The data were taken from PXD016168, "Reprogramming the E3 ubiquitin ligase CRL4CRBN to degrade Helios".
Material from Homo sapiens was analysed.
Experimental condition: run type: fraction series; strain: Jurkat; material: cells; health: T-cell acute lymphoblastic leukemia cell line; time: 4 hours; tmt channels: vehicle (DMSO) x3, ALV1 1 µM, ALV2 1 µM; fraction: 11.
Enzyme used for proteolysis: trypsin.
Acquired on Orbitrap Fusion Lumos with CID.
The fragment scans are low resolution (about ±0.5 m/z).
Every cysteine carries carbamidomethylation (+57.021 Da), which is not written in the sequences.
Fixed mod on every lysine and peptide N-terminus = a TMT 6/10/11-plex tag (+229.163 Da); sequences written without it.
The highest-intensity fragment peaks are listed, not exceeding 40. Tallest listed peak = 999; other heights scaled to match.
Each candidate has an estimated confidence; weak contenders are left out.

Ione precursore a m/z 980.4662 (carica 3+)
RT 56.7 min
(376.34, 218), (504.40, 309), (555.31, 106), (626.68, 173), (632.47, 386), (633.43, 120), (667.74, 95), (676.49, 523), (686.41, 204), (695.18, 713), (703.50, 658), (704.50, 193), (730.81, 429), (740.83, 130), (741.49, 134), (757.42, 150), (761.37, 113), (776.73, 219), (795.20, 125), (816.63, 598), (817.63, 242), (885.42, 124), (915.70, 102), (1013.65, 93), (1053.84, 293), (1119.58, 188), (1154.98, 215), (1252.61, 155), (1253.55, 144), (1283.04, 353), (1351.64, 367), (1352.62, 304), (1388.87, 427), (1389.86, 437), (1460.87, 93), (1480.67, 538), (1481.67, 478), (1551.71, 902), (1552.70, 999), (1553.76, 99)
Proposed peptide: DDGEDSEM[+15.9949]QVEAPSDSSVIAQQK, probability 0.99
Mods: oxidation on M8
Protein match: Cleavage and polyadenylation specificity factor subunit 2 (CPSF2, Q9P2I0)
Peak labels:
(376.34, 218) y1, (504.40, 309) y2, (555.31, 106) unknown, (626.68, 173) unknown, (632.47, 386) y3, (633.43, 120) y3 isotope, (667.74, 95) unknown, (676.49, 523) b10^2+, (686.41, 204) unknown, (695.18, 713) y11^2+, (703.50, 658) y4, (704.50, 193) y4 isotope, (730.81, 429) y12^2+, (740.83, 130) b11^2+, (741.49, 134) unknown, (757.42, 150) unknown, (761.37, 113) b5, (776.73, 219) b12^2+, (795.20, 125) y13^2+, (816.63, 598) y5, (817.63, 242) y5 isotope, (885.42, 124) unknown, (915.70, 102) y6, (1013.65, 93) unknown, (1053.84, 293) unknown, (1119.58, 188) unknown, (1154.98, 215) b20^2+, (1252.61, 155) b9, (1253.55, 144) b9 isotope, (1283.04, 353) b22^2+, (1351.64, 367) b10, (1352.62, 304) b10 isotope, (1388.87, 427) y11, (1389.86, 437) y11 isotope, (1460.87, 93) unknown, (1480.67, 538) b11, (1481.67, 478) b11 isotope, (1551.71, 902) b12, (1552.70, 999) b12 isotope, (1553.76, 99) unknown